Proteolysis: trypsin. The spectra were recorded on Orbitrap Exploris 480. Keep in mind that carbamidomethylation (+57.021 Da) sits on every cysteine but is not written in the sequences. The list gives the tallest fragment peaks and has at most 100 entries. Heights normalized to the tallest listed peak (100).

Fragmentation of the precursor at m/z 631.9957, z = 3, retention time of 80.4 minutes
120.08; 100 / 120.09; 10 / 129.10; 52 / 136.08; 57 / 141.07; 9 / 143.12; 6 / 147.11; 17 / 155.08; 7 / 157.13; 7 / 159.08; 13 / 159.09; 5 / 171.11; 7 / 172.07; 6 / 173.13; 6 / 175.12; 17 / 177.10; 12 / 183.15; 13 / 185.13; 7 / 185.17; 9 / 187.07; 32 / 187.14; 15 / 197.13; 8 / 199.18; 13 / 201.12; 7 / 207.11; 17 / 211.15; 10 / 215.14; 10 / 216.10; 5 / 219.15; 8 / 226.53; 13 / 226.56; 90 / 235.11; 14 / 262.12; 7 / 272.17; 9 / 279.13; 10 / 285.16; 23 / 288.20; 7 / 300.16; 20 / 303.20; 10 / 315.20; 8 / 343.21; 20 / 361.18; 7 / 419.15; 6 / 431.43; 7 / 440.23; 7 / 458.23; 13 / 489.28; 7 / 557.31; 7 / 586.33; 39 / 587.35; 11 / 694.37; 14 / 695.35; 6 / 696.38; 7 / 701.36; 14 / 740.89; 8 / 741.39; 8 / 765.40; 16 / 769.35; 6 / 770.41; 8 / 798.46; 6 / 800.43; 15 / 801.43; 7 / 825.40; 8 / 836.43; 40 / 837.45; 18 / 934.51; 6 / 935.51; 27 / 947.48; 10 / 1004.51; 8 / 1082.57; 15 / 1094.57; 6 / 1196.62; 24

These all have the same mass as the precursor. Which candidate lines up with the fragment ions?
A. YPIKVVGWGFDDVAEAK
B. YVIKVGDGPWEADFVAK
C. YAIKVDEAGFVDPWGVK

Answer: C

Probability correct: 99%
Labelled peaks:
  120.08 Imm-F
  129.10 y1-H2O+
  136.08 Imm-Y
  147.11 y1+
  159.09 Imm-W
  207.11 a2+
  235.11 b2+
  285.16 y5-NH3++
  303.20 y3+
  440.23 int. PWGV
  489.28 y4+
  586.33 y5+
  701.36 y6+
  800.43 y7+
  947.48 b9+
  1004.51 y9+